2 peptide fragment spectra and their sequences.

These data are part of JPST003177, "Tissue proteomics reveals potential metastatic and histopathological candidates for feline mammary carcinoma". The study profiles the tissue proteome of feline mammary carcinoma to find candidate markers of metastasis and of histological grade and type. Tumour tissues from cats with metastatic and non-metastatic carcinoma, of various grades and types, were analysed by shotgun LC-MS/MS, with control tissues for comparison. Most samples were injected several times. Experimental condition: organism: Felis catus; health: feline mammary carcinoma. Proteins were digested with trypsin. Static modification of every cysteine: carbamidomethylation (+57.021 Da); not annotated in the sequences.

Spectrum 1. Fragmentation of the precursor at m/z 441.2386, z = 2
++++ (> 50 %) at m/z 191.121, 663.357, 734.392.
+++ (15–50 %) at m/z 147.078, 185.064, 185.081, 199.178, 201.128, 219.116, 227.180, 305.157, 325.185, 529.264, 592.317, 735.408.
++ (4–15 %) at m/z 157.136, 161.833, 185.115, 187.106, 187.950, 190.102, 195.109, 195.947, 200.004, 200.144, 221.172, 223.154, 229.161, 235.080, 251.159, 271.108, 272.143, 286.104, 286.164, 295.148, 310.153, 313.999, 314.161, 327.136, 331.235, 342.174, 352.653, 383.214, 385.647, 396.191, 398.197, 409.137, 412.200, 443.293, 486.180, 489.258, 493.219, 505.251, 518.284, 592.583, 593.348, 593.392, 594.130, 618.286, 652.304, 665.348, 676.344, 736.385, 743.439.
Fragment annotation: 592.317 y5; 663.357 y6; 734.392 y7; 219.116 b2; 305.157 y2-NH3; 272.143 b3-H2O; 191.121 a2; 342.174 int(AGNV)
Candidate: FAAGNVFR
Match confidence: good
Formula: C41H60N12O10
Precursor error: +8.1 ppm

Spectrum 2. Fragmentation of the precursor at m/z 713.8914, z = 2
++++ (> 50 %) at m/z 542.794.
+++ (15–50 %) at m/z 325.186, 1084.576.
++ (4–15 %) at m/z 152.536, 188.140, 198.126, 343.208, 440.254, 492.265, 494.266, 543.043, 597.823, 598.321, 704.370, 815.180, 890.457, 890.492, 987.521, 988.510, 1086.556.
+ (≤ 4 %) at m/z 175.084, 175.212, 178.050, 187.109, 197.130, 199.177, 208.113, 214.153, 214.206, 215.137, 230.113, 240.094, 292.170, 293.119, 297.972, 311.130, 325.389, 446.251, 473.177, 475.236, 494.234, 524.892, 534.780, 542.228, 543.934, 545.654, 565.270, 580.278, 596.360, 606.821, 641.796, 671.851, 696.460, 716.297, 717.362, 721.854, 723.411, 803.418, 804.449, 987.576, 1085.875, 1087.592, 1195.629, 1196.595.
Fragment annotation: 704.370 y7; 890.457 y9; 987.521 y10; 494.266 y10 2+; 1084.576 y11; 542.794 y11 2+; 606.821 y12 2+; 215.137 b2; 440.254 b4; 723.411 b7; 1195.629 y12-NH3; 597.823 y12-H2O 2+; 197.130 b2-H2O; 325.186 b3-H2O; 187.109 int(SV); 230.113 int(TQ); 598.321 y12-H2O 2+ 13C
Candidate: LTQPPSVSGSLGQR
Match confidence: good
Formula: C60H103N19O21
Precursor error: +7.5 ppm